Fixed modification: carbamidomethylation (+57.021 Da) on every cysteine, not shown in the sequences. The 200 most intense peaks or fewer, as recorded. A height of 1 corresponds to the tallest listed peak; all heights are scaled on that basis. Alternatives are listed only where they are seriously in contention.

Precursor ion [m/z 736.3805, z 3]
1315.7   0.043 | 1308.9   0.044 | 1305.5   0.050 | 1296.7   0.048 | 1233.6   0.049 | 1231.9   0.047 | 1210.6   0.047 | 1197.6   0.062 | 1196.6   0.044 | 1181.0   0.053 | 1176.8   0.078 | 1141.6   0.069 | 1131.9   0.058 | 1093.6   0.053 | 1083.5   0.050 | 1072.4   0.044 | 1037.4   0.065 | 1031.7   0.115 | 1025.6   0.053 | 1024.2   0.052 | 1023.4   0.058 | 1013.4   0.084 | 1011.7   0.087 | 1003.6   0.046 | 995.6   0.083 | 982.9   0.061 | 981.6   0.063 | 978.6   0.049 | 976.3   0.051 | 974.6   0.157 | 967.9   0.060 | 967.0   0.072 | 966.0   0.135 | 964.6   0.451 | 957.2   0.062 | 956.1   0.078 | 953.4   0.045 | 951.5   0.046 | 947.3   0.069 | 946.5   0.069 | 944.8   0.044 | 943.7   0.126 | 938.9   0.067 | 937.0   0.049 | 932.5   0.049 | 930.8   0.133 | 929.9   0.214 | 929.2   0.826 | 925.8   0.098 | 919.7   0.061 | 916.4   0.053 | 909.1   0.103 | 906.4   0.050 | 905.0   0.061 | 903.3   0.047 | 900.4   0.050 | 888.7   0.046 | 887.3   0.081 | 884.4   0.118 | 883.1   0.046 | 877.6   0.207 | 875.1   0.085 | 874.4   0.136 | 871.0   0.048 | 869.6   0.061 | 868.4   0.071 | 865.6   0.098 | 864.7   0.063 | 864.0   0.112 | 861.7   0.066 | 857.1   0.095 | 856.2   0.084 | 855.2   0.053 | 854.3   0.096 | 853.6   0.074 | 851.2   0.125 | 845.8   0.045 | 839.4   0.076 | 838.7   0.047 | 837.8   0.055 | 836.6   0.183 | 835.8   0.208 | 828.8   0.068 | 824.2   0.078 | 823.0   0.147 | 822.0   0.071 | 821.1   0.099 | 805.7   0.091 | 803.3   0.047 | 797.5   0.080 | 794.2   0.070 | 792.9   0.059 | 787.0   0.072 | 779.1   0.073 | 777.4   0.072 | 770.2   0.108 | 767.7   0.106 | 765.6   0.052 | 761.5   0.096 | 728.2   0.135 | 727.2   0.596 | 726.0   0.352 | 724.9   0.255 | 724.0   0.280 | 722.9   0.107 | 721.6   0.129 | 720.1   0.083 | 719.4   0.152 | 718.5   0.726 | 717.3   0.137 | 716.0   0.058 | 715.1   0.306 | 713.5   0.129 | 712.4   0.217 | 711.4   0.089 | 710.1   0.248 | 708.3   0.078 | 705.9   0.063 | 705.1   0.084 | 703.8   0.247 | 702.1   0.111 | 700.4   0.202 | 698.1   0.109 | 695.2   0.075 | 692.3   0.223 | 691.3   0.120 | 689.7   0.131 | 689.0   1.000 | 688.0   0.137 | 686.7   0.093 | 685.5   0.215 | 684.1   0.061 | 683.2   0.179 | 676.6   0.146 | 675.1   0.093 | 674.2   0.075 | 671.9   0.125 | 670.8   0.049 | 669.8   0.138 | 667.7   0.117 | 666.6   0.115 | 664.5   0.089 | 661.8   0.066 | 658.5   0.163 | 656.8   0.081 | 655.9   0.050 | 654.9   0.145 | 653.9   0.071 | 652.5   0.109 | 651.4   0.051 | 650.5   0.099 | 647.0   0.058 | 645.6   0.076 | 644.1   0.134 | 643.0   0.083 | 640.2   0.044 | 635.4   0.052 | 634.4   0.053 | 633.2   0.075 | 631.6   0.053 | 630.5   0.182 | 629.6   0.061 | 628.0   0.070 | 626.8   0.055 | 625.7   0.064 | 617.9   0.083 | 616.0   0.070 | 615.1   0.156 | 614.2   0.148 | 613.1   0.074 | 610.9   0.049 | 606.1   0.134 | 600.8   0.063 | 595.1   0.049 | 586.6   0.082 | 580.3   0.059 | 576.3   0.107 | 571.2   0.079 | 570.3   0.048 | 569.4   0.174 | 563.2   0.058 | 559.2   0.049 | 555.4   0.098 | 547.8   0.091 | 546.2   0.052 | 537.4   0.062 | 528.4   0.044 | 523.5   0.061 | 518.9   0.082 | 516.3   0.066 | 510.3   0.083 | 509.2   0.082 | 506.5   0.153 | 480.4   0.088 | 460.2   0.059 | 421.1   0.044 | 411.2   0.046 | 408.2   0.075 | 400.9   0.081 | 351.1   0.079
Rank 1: AAHAWSIIQSMHLTEAEALK
ID confidence: 0.90
Alternatives: nothing close
Monoisotopic mass: 2206.1205 Da | Mass error: -0.4 ppm | Cleavages seen: 9 of 19 | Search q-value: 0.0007 | Species: Ceratopteris richardii | Residues the ladder does not order: S6-Q9, S10-M11, T14-A18, L19-K20
Fragment ions: 689.0 y18^3, 929.2 y16^2, 727.2 y13-18^2, 964.6 y17^2, 715.1 b13-18^2, 724.0 b13^2, 835.8 y15^2, 974.6 b18^2, 874.4 y8 or b16^2, 667.7 b12^2, 761.5 y7, 1011.7 y9, 978.6 b9, 1196.6 b11

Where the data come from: The sample was sourced from Ceratopteris richardii. Sample conditions: run type: fraction series; material: frond extract; extract: native extract, size exclusion chromatography. Proteolytic enzyme: trypsin. Data were collected on Orbitrap Fusion. MS2 resolution: low (0.5 m/z tolerance).